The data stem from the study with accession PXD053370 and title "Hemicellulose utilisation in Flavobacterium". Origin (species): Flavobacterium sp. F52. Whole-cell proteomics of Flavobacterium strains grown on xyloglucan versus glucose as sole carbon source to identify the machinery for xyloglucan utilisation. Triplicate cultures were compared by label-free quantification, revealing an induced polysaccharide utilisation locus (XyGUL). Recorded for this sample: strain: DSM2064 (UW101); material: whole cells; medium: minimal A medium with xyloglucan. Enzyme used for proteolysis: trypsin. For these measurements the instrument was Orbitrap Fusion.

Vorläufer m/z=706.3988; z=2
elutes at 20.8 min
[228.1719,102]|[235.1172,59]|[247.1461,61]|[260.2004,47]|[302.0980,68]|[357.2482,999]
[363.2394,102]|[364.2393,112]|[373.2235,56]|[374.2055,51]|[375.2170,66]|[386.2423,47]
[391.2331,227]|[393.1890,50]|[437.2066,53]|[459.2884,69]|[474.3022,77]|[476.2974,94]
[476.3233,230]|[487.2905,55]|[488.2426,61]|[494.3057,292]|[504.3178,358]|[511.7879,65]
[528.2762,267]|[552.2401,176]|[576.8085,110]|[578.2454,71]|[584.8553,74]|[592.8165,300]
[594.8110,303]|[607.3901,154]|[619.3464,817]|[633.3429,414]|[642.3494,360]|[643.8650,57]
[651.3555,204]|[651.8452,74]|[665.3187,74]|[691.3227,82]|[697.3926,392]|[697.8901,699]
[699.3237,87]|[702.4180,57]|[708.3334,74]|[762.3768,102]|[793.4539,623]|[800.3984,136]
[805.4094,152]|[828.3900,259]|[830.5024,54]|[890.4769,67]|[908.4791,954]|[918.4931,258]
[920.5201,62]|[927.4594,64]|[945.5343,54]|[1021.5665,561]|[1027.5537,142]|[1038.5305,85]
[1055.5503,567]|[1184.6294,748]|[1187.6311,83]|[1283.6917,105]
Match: KVYIDGEIHPIK (very strong)
Molecular formula: C66H106N16O18
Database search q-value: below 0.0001
Protein match: Phosphomethylpyrimidine synthase (thiC, A0AAC9CY83)
Position in protein: 17-28
Fragment assignments:
[228.1719,102] = b2|[235.1172,59] = HP internal|[247.1461,61] = none|[260.2004,47] = y2|[302.0980,68] = DGE internal|[357.2482,999] = y3
[363.2394,102] = a3|[364.2393,112] = none|[373.2235,56] = b3-H2O|[374.2055,51] = b3-NH3|[375.2170,66] = none|[386.2423,47] = none
[391.2331,227] = b3|[393.1890,50] = none|[437.2066,53] = none|[459.2884,69] = none|[474.3022,77] = none|[476.2974,94] = y4-H2O
[476.3233,230] = a4|[487.2905,55] = b4-NH3|[488.2426,61] = none|[494.3057,292] = y4|[504.3178,358] = b4|[511.7879,65] = none
[528.2762,267] = b9++|[552.2401,176] = none|[576.8085,110] = b10++|[578.2454,71] = none|[584.8553,74] = none|[592.8165,300] = y10++
[594.8110,303] = none|[607.3901,154] = y5|[619.3464,817] = b5|[633.3429,414] = b11++|[642.3494,360] = y11++|[643.8650,57] = none
[651.3555,204] = none|[651.8452,74] = none|[665.3187,74] = none|[691.3227,82] = none|[697.3926,392] = precursor-H2O++|[697.8901,699] = precursor-NH3++
[699.3237,87] = none|[702.4180,57] = none|[708.3334,74] = none|[762.3768,102] = none|[793.4539,623] = y7|[800.3984,136] = none
[805.4094,152] = b7|[828.3900,259] = none|[830.5024,54] = none|[890.4769,67] = y8-H2O|[908.4791,954] = y8|[918.4931,258] = b8
[920.5201,62] = none|[927.4594,64] = none|[945.5343,54] = none|[1021.5665,561] = y9|[1027.5537,142] = a9|[1038.5305,85] = b9-NH3
[1055.5503,567] = b9|[1184.6294,748] = y10|[1187.6311,83] = none|[1283.6917,105] = y11